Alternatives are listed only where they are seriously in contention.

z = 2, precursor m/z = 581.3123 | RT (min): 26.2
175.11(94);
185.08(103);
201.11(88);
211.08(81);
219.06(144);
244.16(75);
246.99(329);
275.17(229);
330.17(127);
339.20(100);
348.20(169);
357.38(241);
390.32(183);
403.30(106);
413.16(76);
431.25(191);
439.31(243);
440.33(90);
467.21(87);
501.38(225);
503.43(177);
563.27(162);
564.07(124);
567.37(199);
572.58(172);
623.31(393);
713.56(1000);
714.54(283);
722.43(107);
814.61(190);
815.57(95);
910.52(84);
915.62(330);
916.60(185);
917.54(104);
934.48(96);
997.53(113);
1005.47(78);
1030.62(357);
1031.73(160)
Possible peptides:
  MDTTPIIDKK (99%)
Mods: none
Elemental formula: C50H88N12O17S
Explained intensity: 63%
Neutral mass: 1160.610 Da
Order taken from the database: P5-I6
Fragment annotation: 219.06 is a2 | 246.99 is b2 | 275.17 is y2 | 330.17 is b3-H2O | 348.20 is b3 | 357.38 is y6 2+ | 390.32 is y3 | 431.25 is b4-H2O | 503.43 is y4 | 572.58 is precursor-H2O 2+ | 713.56 is y6 | 714.54 is y6 M+1 | 814.61 is y7 | 815.57 is y7 M+1 | 915.62 is y8 | 916.60 is y8 M+1 | 997.53 is b9-H2O | 1030.62 is y9 | 1031.73 is y9 M+1

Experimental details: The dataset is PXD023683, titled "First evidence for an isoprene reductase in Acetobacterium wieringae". Experimental condition: organism: enrichment culture (Acetobacterium wieringae and Comamonas sp.); material: cells; medium: H2/bicarbonate minimal medium; treatment: no isoprene; time: 10 days. Enzyme: trypsin. The mass spectrometer used was Orbitrap Fusion Lumos, with HCD as the fragmentation method. Fragment masses are of low resolution, good to about 0.5 m/z.